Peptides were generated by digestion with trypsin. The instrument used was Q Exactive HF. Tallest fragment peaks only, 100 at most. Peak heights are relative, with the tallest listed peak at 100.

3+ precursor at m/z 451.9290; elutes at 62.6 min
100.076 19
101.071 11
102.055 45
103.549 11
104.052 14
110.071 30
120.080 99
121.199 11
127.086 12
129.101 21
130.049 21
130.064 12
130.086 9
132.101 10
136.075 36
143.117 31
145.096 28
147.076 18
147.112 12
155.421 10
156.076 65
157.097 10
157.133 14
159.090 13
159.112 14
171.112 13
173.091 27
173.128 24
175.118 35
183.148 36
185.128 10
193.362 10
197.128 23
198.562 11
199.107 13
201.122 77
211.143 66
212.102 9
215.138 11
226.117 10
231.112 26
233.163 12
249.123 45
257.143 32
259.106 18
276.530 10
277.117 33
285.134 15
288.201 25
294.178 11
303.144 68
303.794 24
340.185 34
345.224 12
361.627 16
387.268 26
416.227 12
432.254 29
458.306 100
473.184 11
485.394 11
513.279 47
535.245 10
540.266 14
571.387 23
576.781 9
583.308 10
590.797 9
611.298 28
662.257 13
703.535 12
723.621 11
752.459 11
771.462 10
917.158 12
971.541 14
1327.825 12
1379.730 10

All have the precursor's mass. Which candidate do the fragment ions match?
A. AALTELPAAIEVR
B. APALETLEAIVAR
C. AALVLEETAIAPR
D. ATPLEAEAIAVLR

D, namely ATPLEAEAIAVLR. Counting the matched b and y ions gives 2 for A, 5 for B, 1 for C and 9 for D.

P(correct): 99%
Peak identities:
y1	175.118
y2	288.201
y3	387.268
y4	458.306
y5	571.387
y7	771.462
y9	971.541
b2	173.091
b6	583.308
a2	145.096
immonium E	102.055